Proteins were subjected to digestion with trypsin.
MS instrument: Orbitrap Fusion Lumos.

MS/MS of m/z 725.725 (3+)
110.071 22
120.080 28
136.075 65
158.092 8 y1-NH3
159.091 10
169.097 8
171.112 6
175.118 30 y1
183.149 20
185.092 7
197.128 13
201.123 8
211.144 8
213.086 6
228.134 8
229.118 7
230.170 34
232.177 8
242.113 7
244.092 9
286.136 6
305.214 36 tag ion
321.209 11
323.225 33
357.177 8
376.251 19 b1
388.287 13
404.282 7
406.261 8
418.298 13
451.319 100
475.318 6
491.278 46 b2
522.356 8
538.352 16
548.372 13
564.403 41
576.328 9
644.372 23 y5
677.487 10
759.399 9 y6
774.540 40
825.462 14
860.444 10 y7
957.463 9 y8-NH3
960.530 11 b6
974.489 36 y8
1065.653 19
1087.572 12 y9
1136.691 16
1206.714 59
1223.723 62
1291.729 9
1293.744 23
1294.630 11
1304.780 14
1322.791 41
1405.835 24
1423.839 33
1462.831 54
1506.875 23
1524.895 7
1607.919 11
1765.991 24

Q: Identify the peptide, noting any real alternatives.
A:
* [+304.2071]-AN[+0.9840]LQIDQINTDLNLER [99%]

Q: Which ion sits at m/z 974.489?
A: At m/z 974.489 the ion is y8, which denotes the last 8 residues (NTDLNLER), charge 1+.